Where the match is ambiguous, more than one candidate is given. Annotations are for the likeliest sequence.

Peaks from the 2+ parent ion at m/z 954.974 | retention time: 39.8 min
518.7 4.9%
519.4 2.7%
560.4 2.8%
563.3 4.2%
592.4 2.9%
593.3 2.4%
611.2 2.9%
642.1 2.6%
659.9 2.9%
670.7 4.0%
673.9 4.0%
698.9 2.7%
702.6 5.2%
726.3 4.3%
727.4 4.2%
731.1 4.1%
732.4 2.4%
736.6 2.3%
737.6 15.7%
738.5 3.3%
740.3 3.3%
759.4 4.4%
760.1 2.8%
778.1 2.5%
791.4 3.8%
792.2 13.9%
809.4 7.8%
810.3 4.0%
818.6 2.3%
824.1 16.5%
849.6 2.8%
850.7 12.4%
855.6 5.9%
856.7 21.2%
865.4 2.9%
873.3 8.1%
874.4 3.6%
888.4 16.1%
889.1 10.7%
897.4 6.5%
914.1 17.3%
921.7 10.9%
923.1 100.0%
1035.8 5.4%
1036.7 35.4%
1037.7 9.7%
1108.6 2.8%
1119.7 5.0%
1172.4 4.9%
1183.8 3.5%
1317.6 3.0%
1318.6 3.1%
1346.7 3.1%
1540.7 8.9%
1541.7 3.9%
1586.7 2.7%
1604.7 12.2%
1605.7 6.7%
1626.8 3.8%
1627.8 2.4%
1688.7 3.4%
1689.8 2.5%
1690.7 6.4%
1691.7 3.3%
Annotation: y6 563.3; y7 726.3; y8 873.3; y11 1172.4; b1 737.6; b2 850.7; b3 921.7; b4 1036.7; b5 1183.8; b6 1346.7; b10 2+ 824.1; b11 2+ 888.4; b1 isotope 738.5; y8 isotope 874.4; b4 isotope 1037.7
Best candidate: [+304.2054]-K[+304.2054]LADM[+15.9949]YGGGEED
Certainty: 99%
Molecular formula: C67[13C]14H129N19[15N]2O29S | Share of listed intensity explained: 31% | Measured neutral mass: 1907.933 Da

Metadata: The sample was obtained from Rattus rattus. Experimental condition: material: INS-1E insulinoma cells; strain: INS-1E. The digest was prepared with trypsin. Fragmentation: CID; instrument: LTQ Orbitrap Velos. Expect fragment mass errors of up to 0.5 m/z.